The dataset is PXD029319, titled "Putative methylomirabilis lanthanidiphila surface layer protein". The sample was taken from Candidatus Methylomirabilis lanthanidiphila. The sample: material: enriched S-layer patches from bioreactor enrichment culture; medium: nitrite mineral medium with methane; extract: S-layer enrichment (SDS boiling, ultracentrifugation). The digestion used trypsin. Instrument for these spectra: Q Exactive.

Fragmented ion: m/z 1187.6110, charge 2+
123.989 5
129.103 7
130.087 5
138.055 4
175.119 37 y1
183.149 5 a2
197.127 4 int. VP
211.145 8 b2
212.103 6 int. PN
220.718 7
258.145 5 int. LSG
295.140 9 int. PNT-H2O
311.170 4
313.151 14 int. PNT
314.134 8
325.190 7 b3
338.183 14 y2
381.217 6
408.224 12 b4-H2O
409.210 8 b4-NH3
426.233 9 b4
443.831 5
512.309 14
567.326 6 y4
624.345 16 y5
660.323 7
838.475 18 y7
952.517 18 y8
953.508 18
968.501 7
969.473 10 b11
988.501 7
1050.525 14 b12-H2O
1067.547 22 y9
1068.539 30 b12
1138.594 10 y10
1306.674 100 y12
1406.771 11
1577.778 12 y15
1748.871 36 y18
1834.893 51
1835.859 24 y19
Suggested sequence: LPNTLSGGGGN[Deamidated]VPAADNTLGTKYR
Confidence in the match: 0.95
PTMs: deamidation on N11
Molecular formula: C101H164N30O36
Calculated mass: 2373.1925 Da
Precursor mass error: +6.3 ppm
Intensity explained: 73%
Bond coverage: 16 of 23
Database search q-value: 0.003
Protein's organism: Candidatus Methylomirabilis
Measured neutral mass: 2373.207 Da
Residues whose order the peaks leave open: L1-P2, G10-N11, P13-A14, T18-L19, T21-K22